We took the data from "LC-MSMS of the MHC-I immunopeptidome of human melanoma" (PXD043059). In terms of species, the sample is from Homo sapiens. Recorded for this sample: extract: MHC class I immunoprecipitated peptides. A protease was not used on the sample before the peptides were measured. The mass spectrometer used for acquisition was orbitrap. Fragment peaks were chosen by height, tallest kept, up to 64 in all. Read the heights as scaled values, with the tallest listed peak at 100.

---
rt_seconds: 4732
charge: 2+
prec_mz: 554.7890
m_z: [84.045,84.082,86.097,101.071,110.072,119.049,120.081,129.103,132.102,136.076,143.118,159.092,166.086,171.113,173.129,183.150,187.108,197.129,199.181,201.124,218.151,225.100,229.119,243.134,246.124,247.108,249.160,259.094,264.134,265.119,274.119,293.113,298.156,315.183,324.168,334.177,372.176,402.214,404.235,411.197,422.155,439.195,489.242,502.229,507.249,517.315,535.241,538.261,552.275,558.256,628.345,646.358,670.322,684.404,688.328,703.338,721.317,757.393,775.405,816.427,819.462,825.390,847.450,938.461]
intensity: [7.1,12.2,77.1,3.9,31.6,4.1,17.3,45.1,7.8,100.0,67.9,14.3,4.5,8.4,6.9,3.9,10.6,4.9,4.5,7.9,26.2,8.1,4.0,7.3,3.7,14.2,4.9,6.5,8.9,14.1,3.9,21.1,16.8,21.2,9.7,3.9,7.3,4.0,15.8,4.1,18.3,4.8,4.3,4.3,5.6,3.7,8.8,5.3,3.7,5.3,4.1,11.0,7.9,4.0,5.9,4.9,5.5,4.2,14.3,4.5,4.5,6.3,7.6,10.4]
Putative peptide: GLYEEIWKA
ID confidence: 99%
Modifications: none
Chemical formula: C53H77N11O15
Explained intensity: 62%
Backbone bonds with an ion: 6 of 8
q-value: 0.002
Precursor neutral mass: 1107.563 Da
Order taken from the database: G1-L2, K8-A9
What each peak is: 136.076: immonium Y, 86.097: immonium L/I, 143.118: a2, 218.151: y2, 315.183: int(WK), 293.113: int(YE), 422.155: int(YEE), 404.235: y3, 775.405: y6, 159.092: immonium W, 265.119: int(YE-CO), 84.082: immonium K-NH3, 646.358: y5, 938.461: y7, 535.241: int(LYEE), 171.113: b2, 201.124: y2-NH3, 372.176: int(EEI), 243.134: int(EI), 84.045: immonium E-H2O, 259.094: int(EE), 558.256: int(EEIW), 757.393: y6-H2O, 628.345: y5-H2O, 334.177: b3, 517.315: y4